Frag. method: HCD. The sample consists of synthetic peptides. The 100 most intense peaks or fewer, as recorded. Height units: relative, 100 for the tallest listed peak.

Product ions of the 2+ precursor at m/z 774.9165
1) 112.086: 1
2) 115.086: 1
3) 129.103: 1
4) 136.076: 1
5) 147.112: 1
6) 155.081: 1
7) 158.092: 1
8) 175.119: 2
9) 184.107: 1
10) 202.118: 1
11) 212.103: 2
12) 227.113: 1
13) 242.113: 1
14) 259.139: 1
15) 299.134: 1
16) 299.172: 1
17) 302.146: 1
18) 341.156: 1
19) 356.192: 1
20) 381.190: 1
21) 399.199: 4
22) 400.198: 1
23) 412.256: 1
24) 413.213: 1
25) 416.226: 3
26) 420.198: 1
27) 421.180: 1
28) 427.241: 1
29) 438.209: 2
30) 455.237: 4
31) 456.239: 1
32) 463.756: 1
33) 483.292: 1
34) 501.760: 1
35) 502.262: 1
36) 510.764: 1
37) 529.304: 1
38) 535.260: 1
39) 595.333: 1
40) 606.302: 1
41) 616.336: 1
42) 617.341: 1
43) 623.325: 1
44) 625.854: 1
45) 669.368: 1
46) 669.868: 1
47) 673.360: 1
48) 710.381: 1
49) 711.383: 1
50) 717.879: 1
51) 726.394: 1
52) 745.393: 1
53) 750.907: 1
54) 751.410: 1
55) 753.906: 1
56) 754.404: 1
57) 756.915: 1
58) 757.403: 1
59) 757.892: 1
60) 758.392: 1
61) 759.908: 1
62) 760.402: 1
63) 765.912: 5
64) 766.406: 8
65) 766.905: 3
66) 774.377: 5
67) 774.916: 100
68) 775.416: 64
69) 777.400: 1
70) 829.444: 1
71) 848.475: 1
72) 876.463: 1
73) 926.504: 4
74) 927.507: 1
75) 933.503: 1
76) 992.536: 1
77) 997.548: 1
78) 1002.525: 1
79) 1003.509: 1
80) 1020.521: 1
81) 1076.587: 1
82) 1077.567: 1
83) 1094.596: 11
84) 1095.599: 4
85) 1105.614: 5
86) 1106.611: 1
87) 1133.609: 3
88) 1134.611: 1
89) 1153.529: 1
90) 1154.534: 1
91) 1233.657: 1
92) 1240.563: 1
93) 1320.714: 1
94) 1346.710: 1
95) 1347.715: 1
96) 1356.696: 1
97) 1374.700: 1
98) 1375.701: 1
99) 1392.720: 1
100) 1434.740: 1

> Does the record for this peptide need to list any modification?
Nope.

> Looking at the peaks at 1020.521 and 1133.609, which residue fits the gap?
The distance between the peaks is 113.088, which fits the residue mass of leucine or isoleucine (L/I), 113.084.

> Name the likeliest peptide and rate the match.
PNSRPAPGVGSLPGSR
Assignment confidence: 99%

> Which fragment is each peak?
mz,ion
112.09,imm R-NH3
155.08,internal PG
158.09,y1-NH3+
175.12,y1+
184.11,a2+
212.10,b2+
242.11,internal PGS
299.13,b3+
302.15,y3-NH3+
399.20,y4-NH3+
400.20,y4-NH3+ isotope
416.23,y4+
427.24,a4+
438.21,b4-NH3+
455.24,b4+
456.24,b4+ isotope
463.76,y10++
501.76,b11-H2O++
502.26,b11-H2O++ isotope
510.76,b11++
529.30,y5+
535.26,b5-NH3+
595.33,a6+
606.30,b6-NH3+
616.34,y6+
617.34,y13-NH3++
623.33,b6+
625.85,y13++
669.37,y14++
669.87,y14++ isotope
673.36,y7+
717.88,y15-NH3++
726.39,y15++
765.91,parent-H2O++
766.41,parent-NH3++
766.91,parent-NH3++ isotope
774.92,parent++
775.42,parent++ isotope
777.40,b8+
829.44,y9+
848.48,a9+
876.46,b9+
926.50,y10+
927.51,y10+ isotope
997.55,y11+
1020.52,b11+
1076.59,y12-H2O+
1077.57,y12-NH3+
1094.60,y12+
1095.60,y12+ isotope
1105.61,a12+
1106.61,a12+ isotope
1133.61,b12+
1134.61,b12+ isotope
1233.66,y13-NH3+
1320.71,y14-NH3+
1346.71,a15+
1347.72,a15+ isotope
1356.70,b15-H2O+
1374.70,b15+
1375.70,b15+ isotope
1434.74,y15-NH3+